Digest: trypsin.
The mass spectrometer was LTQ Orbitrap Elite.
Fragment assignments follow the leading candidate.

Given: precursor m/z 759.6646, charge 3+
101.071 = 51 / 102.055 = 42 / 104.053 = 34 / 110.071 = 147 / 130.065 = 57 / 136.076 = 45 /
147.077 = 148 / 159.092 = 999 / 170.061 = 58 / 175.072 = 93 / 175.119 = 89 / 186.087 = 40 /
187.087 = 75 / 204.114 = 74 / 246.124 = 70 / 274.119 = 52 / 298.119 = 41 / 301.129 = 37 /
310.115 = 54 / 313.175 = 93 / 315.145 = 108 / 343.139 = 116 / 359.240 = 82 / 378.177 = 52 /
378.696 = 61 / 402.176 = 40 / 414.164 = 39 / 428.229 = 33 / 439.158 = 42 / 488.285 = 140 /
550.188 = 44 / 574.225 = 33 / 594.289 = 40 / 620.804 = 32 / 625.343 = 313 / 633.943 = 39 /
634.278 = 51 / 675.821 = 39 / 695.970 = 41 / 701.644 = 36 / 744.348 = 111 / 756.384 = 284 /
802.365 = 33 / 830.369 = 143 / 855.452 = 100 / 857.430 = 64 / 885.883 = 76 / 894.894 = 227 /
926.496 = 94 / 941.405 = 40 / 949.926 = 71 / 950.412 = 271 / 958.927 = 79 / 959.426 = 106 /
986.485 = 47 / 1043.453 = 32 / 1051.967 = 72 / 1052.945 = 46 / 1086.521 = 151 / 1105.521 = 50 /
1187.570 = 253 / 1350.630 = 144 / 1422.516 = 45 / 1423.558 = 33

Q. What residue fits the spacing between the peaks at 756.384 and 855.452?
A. The separation is 99.068, consistent with valine (V) at residue mass 99.068.

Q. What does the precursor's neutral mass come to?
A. 2275.972 Da, found by subtracting 1.00728 from the m/z and multiplying the difference by 3.

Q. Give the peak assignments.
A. 101.071 Q immonium | 102.055 E immonium | 104.053 M immonium | 110.071 H immonium | 136.076 Y immonium | 147.077 a2 | 159.092 W immonium | 175.072 b2 | 175.119 y1 | 246.124 internal SW-CO | 274.119 internal SW | 301.129 internal HY | 310.115 internal GDH | 313.175 y5^2 | 315.145 internal WQ | 343.139 b3-H2O | 359.240 y3 | 378.696 y6^2 | 402.176 internal SWQ | 428.229 y7^2 | 439.158 internal EGDH | 488.285 y4 | 594.289 y10^2 | 625.343 y5 | 675.821 y11^2 | 701.644 y17^3 | 744.348 y12^2 | 756.384 y6 | 830.369 y14^2 | 855.452 y7 | 885.883 y15-H2O^2 | 894.894 y15^2 | 926.496 y8 | 949.926 y16-H2O^2 | 950.412 y16-NH3^2 | 958.927 y16^2 | 959.426 y16^2+i | 1043.453 y17-NH3^2 | 1051.967 y17^2 | 1086.521 y9 | 1187.570 y10 | 1350.630 y11

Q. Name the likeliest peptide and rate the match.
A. SSWQEGDHYTC(+57.02)AVMHEALR, 99%